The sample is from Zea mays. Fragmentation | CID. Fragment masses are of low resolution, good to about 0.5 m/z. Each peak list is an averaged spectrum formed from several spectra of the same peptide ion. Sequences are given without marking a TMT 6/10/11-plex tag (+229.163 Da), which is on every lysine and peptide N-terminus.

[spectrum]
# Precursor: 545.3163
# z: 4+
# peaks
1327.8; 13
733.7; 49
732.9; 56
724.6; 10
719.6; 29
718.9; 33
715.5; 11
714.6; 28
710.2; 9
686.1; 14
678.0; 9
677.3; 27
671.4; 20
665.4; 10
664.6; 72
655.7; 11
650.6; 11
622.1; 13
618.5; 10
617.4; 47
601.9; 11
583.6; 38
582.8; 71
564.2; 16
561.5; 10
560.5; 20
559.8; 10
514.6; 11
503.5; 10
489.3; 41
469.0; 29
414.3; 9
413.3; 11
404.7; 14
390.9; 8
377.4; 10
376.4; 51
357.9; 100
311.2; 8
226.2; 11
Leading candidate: IALGSHQEVYHPGALK
Estimated confidence: 99%
Competing matches: n/a
Modifications: only the fixed ones
Chemical formula: C94[13C]8H162N24[15N]2O26
Monoisotopic mass: 2177.2363 Da
Matched intensity: 69%
Backbone bonds with an ion: 10 of 15
Taxon: Zea mays
Stretches of unproven order: I1-S5, E8-V9
Peak annotations:
357.9 y5 2+
376.4 y1
377.4 y1 isotope
404.7 b6 2+
469.0 b7 2+
489.3 y2
503.5 y11 3+
560.5 y3
564.2 b14 3+
582.8 b9 2+
601.9 b15 3+
617.4 y4
618.5 y4 isotope
622.1 y9 2+
655.7 b10-H2O 2+
664.6 b10 2+
671.4 b5
686.1 y10 2+
714.6 y5
715.5 y5 isotope
732.9 b11 2+
1327.8 b10